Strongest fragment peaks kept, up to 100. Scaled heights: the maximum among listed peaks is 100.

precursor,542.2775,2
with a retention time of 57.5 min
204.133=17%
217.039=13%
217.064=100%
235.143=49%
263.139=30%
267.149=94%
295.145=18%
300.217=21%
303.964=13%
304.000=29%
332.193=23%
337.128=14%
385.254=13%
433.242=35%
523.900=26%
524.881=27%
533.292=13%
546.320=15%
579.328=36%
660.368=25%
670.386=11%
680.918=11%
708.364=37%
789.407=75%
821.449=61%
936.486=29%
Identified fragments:
204.133: y2
267.149: a2
295.145: b2
332.193: y4
433.242: y5
546.320: y6
660.368: y7
789.407: y8
936.486: y9
Suggested sequence: FFENLTGAGK
Posterior probability: 99%
Alternatives: -
Mods: none | Molecular formula: C50H74N12O15 | Theoretical neutral mass: 1082.5397 Da | Precursor error: +0.7 ppm | Share of listed intensity explained: 40% | Bonds covered: 7 of 9 | Protein: ATP-dependent 6-phosphofructokinase (pfkpa, A0AB32TIC1) | Residues: 9-18 | Measured neutral mass: 1082.540 Da

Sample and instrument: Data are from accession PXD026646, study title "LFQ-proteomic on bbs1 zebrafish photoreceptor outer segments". The sample analysed here came from Danio rerio. Proteolysis: trypsin. Which instrument and fragmentation? Q Exactive HF and HCD.